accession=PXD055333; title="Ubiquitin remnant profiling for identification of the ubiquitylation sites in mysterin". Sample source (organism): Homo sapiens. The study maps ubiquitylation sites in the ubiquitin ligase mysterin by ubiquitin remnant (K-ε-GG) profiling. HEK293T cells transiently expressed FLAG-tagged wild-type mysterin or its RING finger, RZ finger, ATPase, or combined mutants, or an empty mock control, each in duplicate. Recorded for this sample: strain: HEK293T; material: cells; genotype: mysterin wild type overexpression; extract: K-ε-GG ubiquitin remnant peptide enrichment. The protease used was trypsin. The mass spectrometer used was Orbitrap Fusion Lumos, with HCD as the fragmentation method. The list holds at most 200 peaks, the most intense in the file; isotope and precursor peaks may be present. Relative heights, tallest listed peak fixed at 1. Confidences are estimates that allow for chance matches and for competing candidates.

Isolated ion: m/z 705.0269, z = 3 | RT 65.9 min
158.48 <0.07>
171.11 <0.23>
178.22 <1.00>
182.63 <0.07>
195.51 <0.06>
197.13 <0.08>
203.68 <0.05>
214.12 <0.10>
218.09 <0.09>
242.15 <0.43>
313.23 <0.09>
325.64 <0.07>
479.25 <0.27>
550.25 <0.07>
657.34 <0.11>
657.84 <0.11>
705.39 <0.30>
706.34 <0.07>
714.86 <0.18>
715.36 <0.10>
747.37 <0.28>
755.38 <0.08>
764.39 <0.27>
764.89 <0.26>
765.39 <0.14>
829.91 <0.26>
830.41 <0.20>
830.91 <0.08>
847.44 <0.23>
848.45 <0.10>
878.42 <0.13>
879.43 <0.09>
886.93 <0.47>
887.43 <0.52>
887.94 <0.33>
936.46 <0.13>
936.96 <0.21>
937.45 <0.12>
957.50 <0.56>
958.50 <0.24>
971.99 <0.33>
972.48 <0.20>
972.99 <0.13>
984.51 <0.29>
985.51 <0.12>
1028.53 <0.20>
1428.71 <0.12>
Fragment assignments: 847.44 y7; 984.51 y8 +H; 657.34 y10++ +SK[+114.0429]; 1428.71 y11 +D; 714.86 y11++; 764.39 y12++ +V; 829.91 y13++ +M; 886.93 y14++ +N; 936.46 y15++ +V; 971.99 y16++ +A; 1028.53 y17++ +L; 171.11 b2 +GL; 242.15 b3 +A; 755.38 y12-H2O++; 878.42 y14-NH3++; 214.12 VN internal; 657.84 y10++ iso1; 715.36 y11++ iso1; 764.89 y12++ iso1; 765.39 y12++ iso2; 830.41 y13++ iso1; 830.91 y13++ iso2; 848.45 y7 iso1; 887.43 y14++ iso1; 887.94 y14++ iso2; 936.96 y15++ iso1; 972.48 y16++ iso1; 972.99 y16++ iso2; 985.51 y8 iso1
Candidates, best first:
* GLAVNMVDSK[+114.0429]HSMNILNR [99%]
PTMs: a diglycine remnant of ubiquitin on K10; Calculated mass: 2112.0568 Da; Precursor mass error: +1.0 ppm